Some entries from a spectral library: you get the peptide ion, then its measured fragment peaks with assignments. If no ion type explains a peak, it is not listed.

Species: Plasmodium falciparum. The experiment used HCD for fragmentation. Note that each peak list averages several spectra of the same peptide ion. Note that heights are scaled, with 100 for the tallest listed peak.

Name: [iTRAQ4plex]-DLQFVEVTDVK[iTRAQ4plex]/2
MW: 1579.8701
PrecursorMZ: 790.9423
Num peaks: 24
145.1088 15 intact tag
201.1234 3 VT internal
260.1362 16 b1
291.2150 59 y1
345.2264 3 a2
390.2835 100 y2
473.2849 16 a3
501.2794 72 b3
505.3116 14 y3
606.3583 26 y4
620.3542 17 a4
630.3348 3 b4-H2O
648.3481 43 b4
705.4276 16 y5
719.4234 4 a5
747.4167 15 b5
781.9398 3 prec-H2O²⁺
782.4324 4 prec-NH3²⁺
816.4598 5 y6-H2O
834.4711 21 y6
876.4595 16 b6
933.5388 15 y7
975.5302 4 b7
1080.6058 7 y8
Confidence: secure, 99%

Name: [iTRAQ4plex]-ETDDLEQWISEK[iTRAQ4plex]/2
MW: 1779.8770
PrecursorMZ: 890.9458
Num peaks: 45
145.1080 19 intact tag
159.0919 11 Imm-W
201.1236 3 IS internal
217.0821 2 TD internal
229.1186 3 DL internal
243.1341 3 LE internal
246.1567 14 a1
258.1086 3 EQ internal
274.1521 20 b1
291.2151 58 y1
315.1457 3 QW internal
332.1089 3 TDD internal
371.1930 3 LEQ internal
375.2002 8 b2
402.2475 12 y2-H2O
420.2582 21 y2
472.2167 4 b3-H2O
489.2795 5 y3-H2O
490.2274 46 b3
507.2903 87 y3
587.2437 7 b4-H2O
602.3632 3 y4-H2O
605.2544 100 b4
620.3746 36 y4
690.3440 4 a5
718.3387 24 b5
806.4542 24 y5
819.3869 4 a6
829.3704 3 b6-H2O
847.3814 29 b6
881.9411 8 prec-H2O²⁺
916.5004 3 y6-H2O
917.4882 8 y6-NH3
934.5129 10 y6
947.4442 3 a7
957.4279 3 b7-H2O
975.4398 28 b7
1045.5450 3 y7-H2O
1063.5555 9 y7
1133.5245 3 a8
1161.5201 6 b8
1176.6403 7 y8
1274.6121 4 b9
1291.6663 6 y9
1507.7426 5 y11
Confidence: secure, 99%

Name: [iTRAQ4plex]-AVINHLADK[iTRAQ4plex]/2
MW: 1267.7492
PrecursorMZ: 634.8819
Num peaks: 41
110.0718 22 Imm-H
145.1084 28 intact tag
188.1514 16 a1
216.1469 49 b1
223.1565 3 HL-CO internal
224.1152 2 NH-CO internal
251.1518 5 HL internal
252.1107 10 NH internal
287.2218 15 a2
291.2164 100 y1
315.2167 73 b2
340.2056 2 b5²⁺
364.2173 4 y5²⁺
365.1955 12 INH internal
400.3061 10 a3
406.2443 20 y2
421.2377 3 y6²⁺
428.3017 29 b3
436.2328 3 NHLA internal
437.2164 5 HLAD internal
459.2707 2 y3-H2O
464.2647 2 VINH internal
477.2819 50 y3
514.3500 3 a4
527.3153 3 y8²⁺
542.3454 35 b4
590.3667 34 y4
625.8798 5 prec-H2O²⁺
626.3739 12 prec-NH3²⁺
651.4099 10 a5
679.4052 18 b5
727.4268 23 y5
792.4901 6 b6
823.4561 2 y6-H2O
824.4444 6 y6-NH3
841.4703 23 y6
863.5281 3 b7
937.5297 2 y7-NH3
954.5554 13 y7
978.5550 9 b8
1053.6240 6 y8
Confidence: secure, 99%

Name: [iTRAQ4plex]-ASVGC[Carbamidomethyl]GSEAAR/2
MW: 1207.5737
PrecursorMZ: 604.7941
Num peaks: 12
175.1183 13 y1
317.1919 18 y3
374.2520 34 a3
459.2650 14 b4
590.2875 44 y6
595.7880 40 prec-H2O²⁺
619.2947 19 b5
676.3260 13 b6
807.3386 100 y8
892.3953 17 b8
906.4087 25 y9
993.4404 70 y10
Confidence: secure, 99%

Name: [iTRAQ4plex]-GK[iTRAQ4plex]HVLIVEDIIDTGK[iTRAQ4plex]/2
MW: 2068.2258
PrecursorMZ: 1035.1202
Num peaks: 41
145.1083 9 intact tag
237.1349 2 HV internal
291.2153 18 y1
344.1453 2 VED internal
348.2371 33 y2
431.2739 3 y3-H2O
446.3339 10 a2
449.2847 100 y3
457.2295 4 IVED internal
474.3286 28 b2
518.3500 2 b7²⁺
546.2997 3 y4-H2O
564.3118 36 y4
583.3936 27 a3
611.3878 58 b3
640.3856 19 b9²⁺
677.3963 20 y5
682.4620 21 a4
696.9259 3 b10²⁺
710.4567 62 b4
790.4803 27 y6
795.5472 7 a5
810.9858 3 b12²⁺
823.5409 52 b5
905.5078 13 y7
908.6284 5 a6
934.5538 4 y14²⁺
936.6254 35 b6
1016.5400 3 y8-H2O
1026.1172 23 prec-H2O²⁺
1115.6093 2 y9-H2O
1133.6178 28 y9
1164.7333 7 b8
1246.7029 18 y10
1279.7637 18 b9
1359.7874 22 y11
1392.8442 6 b10
1458.8563 7 y12
1505.9380 4 b11
1595.9114 3 y13
1620.9595 7 b12
Confidence: secure, 99%